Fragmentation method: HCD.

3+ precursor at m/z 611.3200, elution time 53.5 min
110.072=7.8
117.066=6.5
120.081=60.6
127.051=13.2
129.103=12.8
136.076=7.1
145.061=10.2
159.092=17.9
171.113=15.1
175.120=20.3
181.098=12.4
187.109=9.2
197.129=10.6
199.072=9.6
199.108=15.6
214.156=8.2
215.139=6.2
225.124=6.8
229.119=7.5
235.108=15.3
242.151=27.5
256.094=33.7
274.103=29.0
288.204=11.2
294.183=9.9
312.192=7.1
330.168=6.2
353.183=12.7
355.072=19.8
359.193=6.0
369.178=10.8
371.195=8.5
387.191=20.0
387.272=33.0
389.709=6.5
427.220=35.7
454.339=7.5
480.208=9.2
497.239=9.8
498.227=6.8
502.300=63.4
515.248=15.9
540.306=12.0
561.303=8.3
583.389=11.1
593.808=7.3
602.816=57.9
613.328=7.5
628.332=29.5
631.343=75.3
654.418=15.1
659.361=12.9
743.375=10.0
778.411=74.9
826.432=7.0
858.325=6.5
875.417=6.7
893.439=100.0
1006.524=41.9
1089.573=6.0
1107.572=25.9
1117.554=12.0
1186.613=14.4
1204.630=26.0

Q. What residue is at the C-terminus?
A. R (arginine).

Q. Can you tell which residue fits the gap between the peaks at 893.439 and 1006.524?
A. The match is leucine or isoleucine (L/I): gap 113.085, residue mass 113.084.

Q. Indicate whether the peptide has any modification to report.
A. No, nothing to report.

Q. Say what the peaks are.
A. [(175.120, "y1"), (288.204, "y2"), (387.272, "y3"), (502.300, "y4"), (631.343, "y5"), (778.411, "y6"), (389.709, "y6²⁺"), (893.439, "y7"), (1006.524, "y8"), (1107.572, "y9"), (1204.630, "y10"), (602.816, "y10²⁺"), (659.361, "y11²⁺"), (145.061, "b2"), (274.103, "b3"), (387.191, "b4"), (515.248, "b5"), (628.332, "b6"), (826.432, "b8"), (613.328, "y5-H2O"), (1186.613, "y10-H2O"), (593.808, "y10-H2O²⁺"), (127.051, "b2-H2O"), (256.094, "b3-H2O"), (369.178, "b4-H2O"), (497.239, "b5-H2O"), (117.066, "a2"), (359.193, "a4"), (171.113, "int. PT-CO"), (181.098, "int. PT-H2O"), (197.129, "int. TL-H2O"), (199.108, "int. PT"), (214.156, "int. LQ-CO"), (215.139, "int. TL"), (229.119, "int. LD"), (242.151, "int. LQ"), (294.183, "int. LPT-H2O"), (312.192, "int. LPT"), (330.168, "int. SEL"), (353.183, "int. ELQ-H2O"), (371.195, "int. ELQ"), (427.220, "int. PTLD"), (120.081, "imm F")]

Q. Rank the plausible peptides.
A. GSELQLPTLDFEDVLR
Chance of being right: 0.99
Other contenders: none